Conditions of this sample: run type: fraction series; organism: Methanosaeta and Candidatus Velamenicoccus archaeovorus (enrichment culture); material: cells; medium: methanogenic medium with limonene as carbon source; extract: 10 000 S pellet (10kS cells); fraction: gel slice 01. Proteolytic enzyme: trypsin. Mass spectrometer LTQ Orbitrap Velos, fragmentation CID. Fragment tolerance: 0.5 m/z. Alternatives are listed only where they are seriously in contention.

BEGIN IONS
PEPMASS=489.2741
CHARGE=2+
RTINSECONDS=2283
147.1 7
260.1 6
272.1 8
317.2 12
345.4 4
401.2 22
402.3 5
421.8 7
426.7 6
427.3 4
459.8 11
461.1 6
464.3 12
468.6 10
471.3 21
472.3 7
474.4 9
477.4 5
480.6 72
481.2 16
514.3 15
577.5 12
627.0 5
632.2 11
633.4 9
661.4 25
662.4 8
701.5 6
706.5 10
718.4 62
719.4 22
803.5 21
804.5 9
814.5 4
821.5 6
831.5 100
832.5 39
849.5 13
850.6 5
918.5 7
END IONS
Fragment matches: 147.1 is y1+, 260.1 is y2+, 272.1 is b2+, 317.2 is y3+, 401.2 is b3+, 402.3 is b3+ isotope, 464.3 is y4+, 480.6 is p-H2O++, 481.2 is p-NH3++, 514.3 is b4+, 577.5 is y5+, 661.4 is b5+, 662.4 is b5+ isotope, 706.5 is y6+, 718.4 is b6+, 719.4 is b6+ isotope, 803.5 is a7+ or y7-H2O+, 814.5 is b7-NH3+, 821.5 is y7+, 831.5 is b7+, 832.5 is b7+ isotope
Top candidate: RDELFGLK - firm
PTMs: none
Error: -0.5 ppm
Explained intensity: 76%
Bonds covered: 7 of 7
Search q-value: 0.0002
Observed mass: 976.534 Da
Stretches of unproven order: none